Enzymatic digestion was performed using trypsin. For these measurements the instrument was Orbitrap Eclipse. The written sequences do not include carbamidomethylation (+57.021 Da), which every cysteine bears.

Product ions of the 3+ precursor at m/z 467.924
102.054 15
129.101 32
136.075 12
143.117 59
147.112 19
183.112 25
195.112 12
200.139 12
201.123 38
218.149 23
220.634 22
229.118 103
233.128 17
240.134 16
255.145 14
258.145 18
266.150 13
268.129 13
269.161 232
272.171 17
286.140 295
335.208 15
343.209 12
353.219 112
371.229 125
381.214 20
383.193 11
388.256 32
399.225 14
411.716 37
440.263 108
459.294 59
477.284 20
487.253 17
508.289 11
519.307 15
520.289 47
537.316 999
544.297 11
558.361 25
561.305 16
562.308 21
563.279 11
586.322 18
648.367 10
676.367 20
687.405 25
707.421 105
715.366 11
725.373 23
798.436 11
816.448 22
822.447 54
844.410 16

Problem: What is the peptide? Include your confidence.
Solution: AKGETVEEVAGLAK
Assignment confidence: 99%

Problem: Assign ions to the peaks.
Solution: 371.229 y4-NH3+ | 459.294 y5+ | 201.123 y2-NH3+ | 129.101 y1-H2O+ | 388.256 y4+ | 183.112 b2-NH3+ | 687.405 y7+ | 558.361 y6+ | 218.149 y2+ | 816.448 y8+ | 147.112 y1+ | 586.322 b6+ | 487.253 b5+ | 844.410 b8+ | 240.134 b3-NH3+ | 102.054 immonium E | 200.139 b2+ | 715.366 b7+ | 798.436 y8-H2O+

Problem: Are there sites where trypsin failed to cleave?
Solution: 1 missed, following K2.

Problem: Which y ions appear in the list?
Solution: y1, y2, y4, y5, y6, y7 and y8.

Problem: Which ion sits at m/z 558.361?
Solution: m/z 558.361 is labelled y6+, which refers to the last 6 residues (VAGLAK), charge 1+.

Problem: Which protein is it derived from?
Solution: anthranilate phosphoribosyltransferase (KIW84_053385, A0A9D4WSN1, Pisum sativum), residues 106 to 119.